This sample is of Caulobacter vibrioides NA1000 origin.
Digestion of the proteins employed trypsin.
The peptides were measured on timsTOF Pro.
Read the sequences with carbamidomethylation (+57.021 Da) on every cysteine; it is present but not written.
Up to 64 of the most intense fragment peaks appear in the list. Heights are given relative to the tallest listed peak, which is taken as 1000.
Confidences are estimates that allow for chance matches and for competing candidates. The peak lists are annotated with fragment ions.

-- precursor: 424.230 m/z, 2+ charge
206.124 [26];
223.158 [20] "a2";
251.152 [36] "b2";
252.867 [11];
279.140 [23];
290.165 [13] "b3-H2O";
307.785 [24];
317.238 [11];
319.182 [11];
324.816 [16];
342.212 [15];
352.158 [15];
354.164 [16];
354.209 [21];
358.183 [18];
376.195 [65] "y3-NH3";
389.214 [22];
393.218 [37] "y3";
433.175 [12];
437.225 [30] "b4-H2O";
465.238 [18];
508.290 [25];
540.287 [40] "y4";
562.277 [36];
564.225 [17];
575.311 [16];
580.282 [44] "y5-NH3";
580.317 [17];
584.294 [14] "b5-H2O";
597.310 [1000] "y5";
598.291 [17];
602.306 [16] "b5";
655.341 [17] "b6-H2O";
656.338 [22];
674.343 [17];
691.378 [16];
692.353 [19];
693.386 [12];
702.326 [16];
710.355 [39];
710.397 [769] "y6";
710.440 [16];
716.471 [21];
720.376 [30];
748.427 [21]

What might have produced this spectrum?
- HLGFFAR (confidence 99%)